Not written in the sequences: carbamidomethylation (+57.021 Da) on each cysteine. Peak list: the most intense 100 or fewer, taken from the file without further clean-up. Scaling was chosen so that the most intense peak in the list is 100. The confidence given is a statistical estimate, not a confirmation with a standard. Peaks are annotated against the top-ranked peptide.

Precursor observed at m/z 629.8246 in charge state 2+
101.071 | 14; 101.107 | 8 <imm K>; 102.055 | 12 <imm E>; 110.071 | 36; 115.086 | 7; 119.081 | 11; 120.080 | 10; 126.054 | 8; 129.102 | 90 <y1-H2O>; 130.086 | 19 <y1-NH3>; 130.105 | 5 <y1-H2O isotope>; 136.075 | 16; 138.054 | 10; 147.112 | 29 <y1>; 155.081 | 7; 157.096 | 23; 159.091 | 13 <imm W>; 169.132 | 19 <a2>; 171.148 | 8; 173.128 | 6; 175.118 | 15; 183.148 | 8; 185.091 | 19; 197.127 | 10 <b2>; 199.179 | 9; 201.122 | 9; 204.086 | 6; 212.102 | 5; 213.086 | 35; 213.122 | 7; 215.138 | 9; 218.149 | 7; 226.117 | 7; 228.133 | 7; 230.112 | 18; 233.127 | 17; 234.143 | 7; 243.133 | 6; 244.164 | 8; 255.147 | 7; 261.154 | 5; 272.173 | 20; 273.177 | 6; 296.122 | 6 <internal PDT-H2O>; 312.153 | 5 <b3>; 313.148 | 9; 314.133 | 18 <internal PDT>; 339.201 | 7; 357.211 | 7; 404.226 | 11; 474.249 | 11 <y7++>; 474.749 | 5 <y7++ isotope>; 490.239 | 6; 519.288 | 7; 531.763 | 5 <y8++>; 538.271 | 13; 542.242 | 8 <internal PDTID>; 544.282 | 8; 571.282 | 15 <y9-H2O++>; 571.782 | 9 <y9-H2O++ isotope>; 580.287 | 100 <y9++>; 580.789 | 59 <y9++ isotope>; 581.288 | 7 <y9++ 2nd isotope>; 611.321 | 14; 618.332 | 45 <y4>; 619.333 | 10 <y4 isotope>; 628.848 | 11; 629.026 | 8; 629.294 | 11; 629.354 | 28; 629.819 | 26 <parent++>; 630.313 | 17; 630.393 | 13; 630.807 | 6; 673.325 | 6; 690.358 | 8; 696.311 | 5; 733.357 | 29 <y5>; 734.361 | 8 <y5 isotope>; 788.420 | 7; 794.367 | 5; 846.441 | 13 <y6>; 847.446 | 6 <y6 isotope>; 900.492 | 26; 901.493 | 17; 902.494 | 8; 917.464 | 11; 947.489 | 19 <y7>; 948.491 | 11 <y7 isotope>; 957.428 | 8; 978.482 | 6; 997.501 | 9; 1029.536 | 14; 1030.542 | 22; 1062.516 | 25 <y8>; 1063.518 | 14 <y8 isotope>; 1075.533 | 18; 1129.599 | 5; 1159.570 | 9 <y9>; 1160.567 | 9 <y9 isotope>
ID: VPDTIDWREK
Estimated confidence: secure, 99%
Precursor error: -0.6 ppm
Intensity explained: 48%
Bonds covered: 7 of 9
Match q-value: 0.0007
Peptide ends: one end was not made by the enzyme

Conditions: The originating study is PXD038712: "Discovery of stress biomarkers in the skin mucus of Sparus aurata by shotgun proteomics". The sample was sourced from Sparus aurata. Sample details: material: skin mucus; treatment: hypoxia. The protease here was trypsin. Analysis was carried out on Q Exactive.